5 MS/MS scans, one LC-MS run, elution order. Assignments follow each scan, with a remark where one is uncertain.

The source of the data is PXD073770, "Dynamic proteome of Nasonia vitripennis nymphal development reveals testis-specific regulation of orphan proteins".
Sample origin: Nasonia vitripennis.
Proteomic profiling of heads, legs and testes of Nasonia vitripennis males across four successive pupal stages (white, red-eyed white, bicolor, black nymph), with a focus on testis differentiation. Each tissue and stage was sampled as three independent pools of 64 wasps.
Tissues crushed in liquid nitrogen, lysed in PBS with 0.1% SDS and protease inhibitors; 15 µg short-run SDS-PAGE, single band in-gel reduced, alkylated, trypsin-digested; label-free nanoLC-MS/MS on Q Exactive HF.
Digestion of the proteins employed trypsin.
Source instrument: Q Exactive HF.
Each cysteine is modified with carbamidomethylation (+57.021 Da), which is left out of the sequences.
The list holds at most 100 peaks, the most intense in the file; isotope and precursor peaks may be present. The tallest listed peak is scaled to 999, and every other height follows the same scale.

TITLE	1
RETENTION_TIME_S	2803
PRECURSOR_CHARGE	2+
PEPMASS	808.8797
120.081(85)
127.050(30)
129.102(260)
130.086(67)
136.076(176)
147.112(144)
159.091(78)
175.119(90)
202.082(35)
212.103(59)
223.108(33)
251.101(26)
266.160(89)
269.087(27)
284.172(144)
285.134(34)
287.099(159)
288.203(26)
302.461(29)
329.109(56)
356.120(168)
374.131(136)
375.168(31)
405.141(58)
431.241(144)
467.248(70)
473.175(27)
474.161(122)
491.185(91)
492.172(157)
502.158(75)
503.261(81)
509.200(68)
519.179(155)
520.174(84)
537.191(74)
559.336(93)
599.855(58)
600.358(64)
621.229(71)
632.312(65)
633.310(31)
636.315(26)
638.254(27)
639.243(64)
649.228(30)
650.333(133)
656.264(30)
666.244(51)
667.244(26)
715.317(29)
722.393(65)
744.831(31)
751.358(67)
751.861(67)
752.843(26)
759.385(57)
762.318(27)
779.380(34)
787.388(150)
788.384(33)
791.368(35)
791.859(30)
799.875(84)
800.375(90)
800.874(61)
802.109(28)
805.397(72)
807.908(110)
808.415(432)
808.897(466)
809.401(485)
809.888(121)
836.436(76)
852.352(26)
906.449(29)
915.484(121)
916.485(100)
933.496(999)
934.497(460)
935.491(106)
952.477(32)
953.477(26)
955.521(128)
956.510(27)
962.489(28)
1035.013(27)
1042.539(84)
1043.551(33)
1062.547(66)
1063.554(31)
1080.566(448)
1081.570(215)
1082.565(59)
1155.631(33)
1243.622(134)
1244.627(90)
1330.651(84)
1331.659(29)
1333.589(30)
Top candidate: N[Deamidated]GNSYFPNYKFHK
Probability: 99%
Explained intensity: 58%
Order not fixed by the main ion series: G2-N3
Labelled peaks:
120.081  immonium F
129.102  y(1)-H2O
130.086  y(1)-NH3
136.076  immonium Y
147.112  y(1)
202.082  int(NS)
212.103  int(PN)
223.108  int(SY-CO)
251.101  int(SY)
266.160  y(2)-H2O
269.087  b(3)-H2O
284.172  y(2)
285.134  int(FH)
287.099  b(3)
356.120  b(4)-H2O
374.131  b(4)
375.168  int(PNY)
431.241  y(3)
467.248  y(7)++
503.261  int(PNYK)
509.200  a(5)
519.179  b(5)-H2O
520.174  b(5)-NH3
537.191  b(5)
559.336  y(4)
650.333  int(PNYKF)
666.244  b(6)-H2O
667.244  b(6)-H2O M+1
722.393  y(5)
751.358  y(12)++
751.861  y(12)++ M+1
787.388  int(PNYKFH)
799.875  precursor-H2O++
800.375  precursor-NH3++
800.874  precursor-NH3++ M+1
836.436  y(6)
933.496  y(7)
934.497  y(7) M+1
1080.566  y(8)
1081.570  y(8) M+1
1082.565  y(8) M+2
1243.622  y(9)
1244.627  y(9) M+1
1330.651  y(10)
1331.659  y(10) M+1
1333.589  b(11)

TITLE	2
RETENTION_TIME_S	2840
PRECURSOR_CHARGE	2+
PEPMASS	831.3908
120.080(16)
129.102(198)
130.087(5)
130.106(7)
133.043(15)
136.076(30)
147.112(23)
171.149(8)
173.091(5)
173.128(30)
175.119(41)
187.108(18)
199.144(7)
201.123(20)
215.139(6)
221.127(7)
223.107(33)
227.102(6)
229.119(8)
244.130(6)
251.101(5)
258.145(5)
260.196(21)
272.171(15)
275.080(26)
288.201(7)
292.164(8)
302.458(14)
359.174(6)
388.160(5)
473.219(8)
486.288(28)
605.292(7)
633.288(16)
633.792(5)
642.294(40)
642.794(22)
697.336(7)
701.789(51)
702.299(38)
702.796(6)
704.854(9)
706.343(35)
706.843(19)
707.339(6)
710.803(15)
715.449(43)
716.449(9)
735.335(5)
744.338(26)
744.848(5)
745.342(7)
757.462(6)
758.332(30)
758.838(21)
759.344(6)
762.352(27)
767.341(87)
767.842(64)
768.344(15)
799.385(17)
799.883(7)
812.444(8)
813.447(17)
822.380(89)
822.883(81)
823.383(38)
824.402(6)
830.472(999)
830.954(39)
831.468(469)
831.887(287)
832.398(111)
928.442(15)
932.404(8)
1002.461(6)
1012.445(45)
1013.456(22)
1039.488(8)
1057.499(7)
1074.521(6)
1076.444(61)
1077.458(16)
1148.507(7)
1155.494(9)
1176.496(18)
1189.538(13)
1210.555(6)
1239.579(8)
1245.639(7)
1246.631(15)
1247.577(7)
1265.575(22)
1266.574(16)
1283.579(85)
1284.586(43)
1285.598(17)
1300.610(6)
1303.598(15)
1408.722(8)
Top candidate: SYKPEEIQYPELK, carrying a calcium ion in place of two protons (+37.947 Da) at an undetermined site
Probability: 90%
Labelled peaks:
129.102  y(1)-H2O
130.087  y(1)-NH3
130.106  y(1)-H2O M+1
136.076  immonium Y
147.112  y(1)
223.107  a(2)
251.101  b(2)
260.196  y(2)
486.288  y(4)
605.292  b(5)
633.288  y(10)-H2O++
633.792  y(10)-H2O++ M+1
642.294  y(10)++
642.794  y(10)++ M+1
697.336  y(11)-H2O++
701.789  b(11)++
706.343  y(11)++
706.843  y(11)++ M+1
707.339  y(11)++ M+2
758.332  b(12)++
758.838  b(12)++ M+1
759.344  b(12)++ M+2
822.380  precursor-H2O++
822.883  precursor-H2O++ M+1
823.383  precursor-H2O++ M+2
1039.488  y(8)-H2O
1057.499  y(8)
1176.496  b(9)
1265.575  y(10)-H2O
1266.574  y(10)-H2O M+1
1283.579  y(10)
1284.586  y(10) M+1
1285.598  y(10) M+2

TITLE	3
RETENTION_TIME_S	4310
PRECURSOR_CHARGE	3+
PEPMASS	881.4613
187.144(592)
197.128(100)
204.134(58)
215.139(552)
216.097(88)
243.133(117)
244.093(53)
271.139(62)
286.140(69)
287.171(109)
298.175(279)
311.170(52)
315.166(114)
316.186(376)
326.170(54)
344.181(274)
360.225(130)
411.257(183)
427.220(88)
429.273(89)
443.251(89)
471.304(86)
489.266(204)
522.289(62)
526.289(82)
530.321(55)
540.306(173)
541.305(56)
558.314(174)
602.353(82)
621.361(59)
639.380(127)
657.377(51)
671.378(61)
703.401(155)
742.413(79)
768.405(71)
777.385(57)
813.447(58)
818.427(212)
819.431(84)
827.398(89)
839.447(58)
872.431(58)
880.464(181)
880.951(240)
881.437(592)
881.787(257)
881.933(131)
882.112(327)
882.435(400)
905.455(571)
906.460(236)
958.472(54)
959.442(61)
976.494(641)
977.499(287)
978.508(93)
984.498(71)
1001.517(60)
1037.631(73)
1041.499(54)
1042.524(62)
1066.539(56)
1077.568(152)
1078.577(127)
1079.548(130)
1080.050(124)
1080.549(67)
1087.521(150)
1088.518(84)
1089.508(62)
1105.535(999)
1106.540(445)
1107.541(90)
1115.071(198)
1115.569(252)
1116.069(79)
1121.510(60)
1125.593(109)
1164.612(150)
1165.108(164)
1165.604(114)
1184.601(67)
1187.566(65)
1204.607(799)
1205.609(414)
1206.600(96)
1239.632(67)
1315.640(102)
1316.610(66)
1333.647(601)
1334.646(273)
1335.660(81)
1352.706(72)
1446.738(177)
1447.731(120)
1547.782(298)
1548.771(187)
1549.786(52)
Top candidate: SAGVVAGQEVAAVVAEEPKVAPVAVEK plus a calcium ion in place of two protons (+37.947 Da), site not determined
Probability: 40%
Runners-up: none of these (confidence 60%)
Labelled peaks:
216.097  b(3)
287.171  a(4)
315.166  b(4)
1037.631  y(10)
1042.524  y(20)-NH3++
1079.548  y(21)++
1080.050  y(21)++ M+1
1080.549  y(21)++ M+2
1115.071  y(22)++
1115.569  y(22)++ M+1
1116.069  y(22)++ M+2
1125.593  b(24)-H2O++
1164.612  y(23)++
1165.108  y(23)++ M+1
1165.604  y(23)++ M+2
1204.607  y(11)
1205.609  y(11) M+1
1239.632  b(26)-H2O++
1315.640  y(12)-H2O
1316.610  y(12)-NH3
1333.647  y(12)
1334.646  y(12) M+1
1335.660  y(12) M+2

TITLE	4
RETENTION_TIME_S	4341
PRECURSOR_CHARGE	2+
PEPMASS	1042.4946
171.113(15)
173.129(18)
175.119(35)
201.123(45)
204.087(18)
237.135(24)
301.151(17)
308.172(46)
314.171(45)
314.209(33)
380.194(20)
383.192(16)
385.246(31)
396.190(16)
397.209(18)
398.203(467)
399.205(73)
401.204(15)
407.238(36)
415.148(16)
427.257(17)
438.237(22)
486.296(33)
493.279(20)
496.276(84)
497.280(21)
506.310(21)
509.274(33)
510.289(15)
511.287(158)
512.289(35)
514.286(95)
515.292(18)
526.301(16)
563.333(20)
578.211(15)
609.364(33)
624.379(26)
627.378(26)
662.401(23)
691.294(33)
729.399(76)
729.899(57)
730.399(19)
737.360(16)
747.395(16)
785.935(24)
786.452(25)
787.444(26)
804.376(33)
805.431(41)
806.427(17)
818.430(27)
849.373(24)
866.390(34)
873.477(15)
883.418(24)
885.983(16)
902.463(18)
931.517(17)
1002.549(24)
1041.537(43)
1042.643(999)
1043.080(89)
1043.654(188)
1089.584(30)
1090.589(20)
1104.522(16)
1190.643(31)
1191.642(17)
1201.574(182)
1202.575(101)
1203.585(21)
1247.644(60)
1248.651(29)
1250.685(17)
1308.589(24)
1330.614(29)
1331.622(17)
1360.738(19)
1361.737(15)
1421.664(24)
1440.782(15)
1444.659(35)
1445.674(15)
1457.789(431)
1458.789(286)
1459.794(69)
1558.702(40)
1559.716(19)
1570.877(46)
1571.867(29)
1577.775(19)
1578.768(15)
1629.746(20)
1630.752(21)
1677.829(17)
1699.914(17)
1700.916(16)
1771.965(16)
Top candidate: GLLGNANNEPSDDYILPN[Ammonia-loss]GK
Probability: 70%
Runners-up: none of these (confidence 30%)
Labelled peaks:
171.113  b(2)
301.151  y(3)
380.194  y(4)-H2O
398.203  y(4)
399.205  y(4) M+1
415.148  int(PSDD)
438.237  b(5)-NH3
509.274  b(6)-NH3
511.287  y(5)
512.289  y(5) M+1
526.301  b(6)
578.211  int(PSDDY)
691.294  int(PSDDYI)
737.360  b(8)-NH3
883.418  b(9)
902.463  y(8)
1104.522  y(10)
1201.574  y(11)
1202.575  y(11) M+1
1203.585  y(11) M+2
1330.614  y(12)
1331.622  y(12) M+1
1444.659  y(13)
1445.674  y(13) M+1
1558.702  y(14)
1559.716  y(14) M+1
1629.746  y(15)
1630.752  y(15) M+1

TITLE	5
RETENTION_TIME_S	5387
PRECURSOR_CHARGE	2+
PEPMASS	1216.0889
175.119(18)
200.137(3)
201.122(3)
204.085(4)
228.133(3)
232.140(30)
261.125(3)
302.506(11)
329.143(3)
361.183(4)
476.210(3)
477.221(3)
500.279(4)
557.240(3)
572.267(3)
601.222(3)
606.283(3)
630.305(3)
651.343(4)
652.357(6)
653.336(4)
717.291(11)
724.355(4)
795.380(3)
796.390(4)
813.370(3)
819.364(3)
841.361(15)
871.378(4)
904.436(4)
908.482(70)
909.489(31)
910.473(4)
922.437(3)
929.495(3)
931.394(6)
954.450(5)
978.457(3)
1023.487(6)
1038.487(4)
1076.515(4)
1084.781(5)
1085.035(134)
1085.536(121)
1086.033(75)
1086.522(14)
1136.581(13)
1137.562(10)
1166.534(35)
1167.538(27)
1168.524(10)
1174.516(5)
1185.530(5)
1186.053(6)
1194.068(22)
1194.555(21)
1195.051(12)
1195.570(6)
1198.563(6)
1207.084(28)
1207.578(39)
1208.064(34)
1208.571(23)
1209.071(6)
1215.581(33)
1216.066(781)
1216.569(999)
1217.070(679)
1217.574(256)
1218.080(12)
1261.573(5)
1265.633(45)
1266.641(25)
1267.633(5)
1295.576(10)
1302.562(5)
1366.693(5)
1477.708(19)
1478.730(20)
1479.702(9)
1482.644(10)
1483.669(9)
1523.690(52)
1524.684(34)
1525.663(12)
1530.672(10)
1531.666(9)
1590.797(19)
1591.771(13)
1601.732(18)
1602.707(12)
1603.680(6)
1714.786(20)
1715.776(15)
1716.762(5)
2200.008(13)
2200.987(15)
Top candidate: FDVNITELPDEIDLASYIEGR plus a sodium ion in place of a proton (+21.982 Da), site not determined
Probability: 90%
Labelled peaks:
175.119  y(1)
200.137  int(NI-CO)
228.133  int(NI)
232.140  y(2)
329.143  int(DVN)
361.183  y(3)
476.210  b(4)
572.267  b(5)-NH3
724.355  y(6)
813.370  a(7)
841.361  b(7)
908.482  y(8)
909.489  y(8) M+1
954.450  b(8)
1076.515  y(19)-NH3++
1085.035  y(19)++
1085.536  y(19)++ M+1
1086.033  y(19)++ M+2
1136.581  y(10)
1166.534  b(10)
1167.538  b(10) M+1
1207.084  precursor-H2O++
1207.578  precursor-H2O++ M+1
1265.633  y(11)
1266.641  y(11) M+1
1267.633  y(11) M+2
1295.576  b(11)
1477.708  y(13)
1523.690  b(13)
1524.684  b(13) M+1
1590.797  y(14)
2200.008  b(19)